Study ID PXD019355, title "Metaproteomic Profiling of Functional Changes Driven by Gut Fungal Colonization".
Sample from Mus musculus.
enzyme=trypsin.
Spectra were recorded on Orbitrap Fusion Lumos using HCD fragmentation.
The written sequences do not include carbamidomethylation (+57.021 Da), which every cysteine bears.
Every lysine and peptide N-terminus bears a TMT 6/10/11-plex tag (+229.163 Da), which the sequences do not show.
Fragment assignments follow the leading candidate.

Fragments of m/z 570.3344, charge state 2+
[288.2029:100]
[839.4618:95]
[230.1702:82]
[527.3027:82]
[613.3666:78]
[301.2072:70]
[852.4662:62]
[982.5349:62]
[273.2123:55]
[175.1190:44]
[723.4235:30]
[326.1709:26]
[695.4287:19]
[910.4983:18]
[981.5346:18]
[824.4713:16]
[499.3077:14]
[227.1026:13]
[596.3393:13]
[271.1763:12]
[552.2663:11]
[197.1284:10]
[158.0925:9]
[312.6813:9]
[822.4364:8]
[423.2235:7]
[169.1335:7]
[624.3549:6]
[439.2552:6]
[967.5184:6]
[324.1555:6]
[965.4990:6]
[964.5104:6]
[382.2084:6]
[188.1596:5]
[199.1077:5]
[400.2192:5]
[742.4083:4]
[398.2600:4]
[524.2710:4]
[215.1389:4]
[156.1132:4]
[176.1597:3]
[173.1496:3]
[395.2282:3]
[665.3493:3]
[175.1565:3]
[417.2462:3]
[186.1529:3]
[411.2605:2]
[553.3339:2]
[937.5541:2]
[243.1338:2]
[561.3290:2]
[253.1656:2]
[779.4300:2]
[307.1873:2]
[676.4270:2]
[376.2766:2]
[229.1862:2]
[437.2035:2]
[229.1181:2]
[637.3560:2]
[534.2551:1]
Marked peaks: 175.1190 is y1 | 288.2029 is y2 | 417.2462 is y3 | 613.3666 is y5 | 307.1873 is y5(2+) | 742.4083 is y6 | 839.4618 is y7 | 301.2072 is b1 | 398.2600 is b2 | 527.3027 is b3 | 624.3549 is b4 | 723.4235 is b5 | 852.4662 is b6 | 158.0925 is y1-NH3 | 271.1763 is y2-NH3 | 400.2192 is y3-NH3 | 596.3393 is y5-NH3 | 822.4364 is y7-NH3 | 273.2123 is a1 | 499.3077 is a3 | 695.4287 is a5 | 824.4713 is a6 | 561.3290 is parent-H2O(2+) | 169.1335 is PV-CO internal | 197.1284 is PV internal | 199.1077 is PE-CO internal | 215.1389 is EI-CO internal | 227.1026 is PE internal | 229.1181 is VE internal | 243.1338 is EI internal | 324.1555 is PEP internal | 326.1709 is EPV internal | 423.2235 is PEPV internal | 439.2552 is PVEI internal | 552.2663 is PEPVE internal | 665.3493 is PEPVEI internal | 230.1702 is cleaved tag
Best hit: APEPVEIR [very strong, 99%]
Modified residues: only the fixed ones
Monoisotopic mass: 1138.6549 Da
Precursor error: -0.6 ppm
Intensity explained: 84%
Bond coverage: 7 of 7
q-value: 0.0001
Taxon: Mus musculus
Precursor neutral mass: 1138.654 Da
Order not shown by the fragments: none